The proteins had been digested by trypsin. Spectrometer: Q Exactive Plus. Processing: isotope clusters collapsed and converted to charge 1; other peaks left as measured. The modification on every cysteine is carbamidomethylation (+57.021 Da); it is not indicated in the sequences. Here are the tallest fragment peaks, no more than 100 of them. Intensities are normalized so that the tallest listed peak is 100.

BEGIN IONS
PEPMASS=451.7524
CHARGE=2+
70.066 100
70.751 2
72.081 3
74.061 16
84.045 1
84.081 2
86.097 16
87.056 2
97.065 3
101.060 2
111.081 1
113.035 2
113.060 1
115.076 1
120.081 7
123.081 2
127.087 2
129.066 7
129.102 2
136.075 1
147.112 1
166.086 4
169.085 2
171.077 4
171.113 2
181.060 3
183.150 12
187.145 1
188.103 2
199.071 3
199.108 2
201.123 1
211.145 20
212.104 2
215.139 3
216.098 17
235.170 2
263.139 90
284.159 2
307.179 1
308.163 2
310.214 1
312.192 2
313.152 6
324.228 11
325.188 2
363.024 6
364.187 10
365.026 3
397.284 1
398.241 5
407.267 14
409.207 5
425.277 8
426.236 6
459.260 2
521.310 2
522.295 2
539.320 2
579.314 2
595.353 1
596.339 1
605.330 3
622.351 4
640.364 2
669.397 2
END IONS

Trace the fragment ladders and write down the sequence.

Precursor at m/z 451.7524 and 2+, hence neutral mass 901.490 Da.

y series (read from the C-terminus; start 19.018, water plus a proton):
y1 166.086: +147.068 = F
y2 263.139: +97.053 = P
y3 364.187: +101.048 = T
From the final y ion to the full peptide (MH+): 538.31 = a stretch that the mass alone does not identify

The b ions, taken from the N-terminus, build up from a proton (1.007):
b2 216.098: +215.091 = a gap that fits N + T, or Q + S (order open)
b3 313.152: +97.054 = P
b4 426.236: +113.084 = L/I
b5 539.320: +113.084 = L/I
b6 640.364: +101.044 = T
Gap from the last b ion to MH+ - H2O: 244.12 = a gap that fits F + P, or L/I + M (order open)

That gives [215.091]PLLTPF; these steps do not settle the rest. I and L are not distinguished.

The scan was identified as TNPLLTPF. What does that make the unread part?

- TN: calculated 215.091, observed 215.091
Calculated mass 901.491 Da; observed 901.490 Da.

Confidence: near certain
Peak assignments: 70.066 -> P immonium, 74.061 -> a1, 86.097 -> L/I immonium, 87.056 -> N immonium, 120.081 -> F immonium, 166.086 -> y1, 171.113 -> int TP-CO, 183.150 -> int PL-CO, 187.145 -> int LT-CO, 188.103 -> a2, 199.071 -> b2-NH3, 199.108 -> int TP, 211.145 -> int PL, 212.104 -> int NP, 215.139 -> int LT, 216.098 -> b2, 263.139 -> y2, 312.192 -> int LTP, 313.152 -> b3, 324.228 -> int PLL, 325.188 -> int NPL, 364.187 -> y3, 398.241 -> a4, 409.207 -> b4-NH3, 425.277 -> int PLLT, 426.236 -> b4, 459.260 -> y4-H2O, 521.310 -> b5-H2O, 522.295 -> b5-NH3, 539.320 -> b5, 622.351 -> b6-H2O, 640.364 -> b6, 669.397 -> y6-H2O